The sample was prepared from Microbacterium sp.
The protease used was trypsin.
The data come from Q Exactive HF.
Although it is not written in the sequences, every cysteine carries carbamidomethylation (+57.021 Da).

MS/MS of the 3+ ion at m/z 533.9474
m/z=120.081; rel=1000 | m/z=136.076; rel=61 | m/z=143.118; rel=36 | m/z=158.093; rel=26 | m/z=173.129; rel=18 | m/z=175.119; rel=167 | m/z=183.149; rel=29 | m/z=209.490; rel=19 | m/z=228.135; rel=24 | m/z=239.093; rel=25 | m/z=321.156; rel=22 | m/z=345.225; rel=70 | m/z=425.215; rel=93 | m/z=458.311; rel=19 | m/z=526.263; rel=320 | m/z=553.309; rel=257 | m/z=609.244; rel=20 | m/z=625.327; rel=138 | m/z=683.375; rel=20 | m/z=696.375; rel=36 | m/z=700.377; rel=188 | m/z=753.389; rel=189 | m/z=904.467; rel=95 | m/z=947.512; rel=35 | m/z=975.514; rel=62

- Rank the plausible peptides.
  RPALDFFGAVTSYR
How sure: 99%

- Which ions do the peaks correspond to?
  120.08 -> imm. F, 136.08 -> imm. Y, 158.09 -> y1-NH3, 175.12 -> y1, 228.14 -> int. GAV, 321.16 -> y2-NH3, 425.22 -> y3, 526.26 -> y4, 553.31 -> b5, 625.33 -> y5, 696.38 -> y6, 700.38 -> b6, 753.39 -> y7, 904.47 -> b8, 947.51 -> a9, 975.51 -> b9

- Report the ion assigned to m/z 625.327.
  m/z 625.327 is due to y5, that is, the last 5 residues (VTSYR), charge 1+.

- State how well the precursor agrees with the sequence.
  The m/z should be 533.9475 in theory, so the error is -0.1 ppm.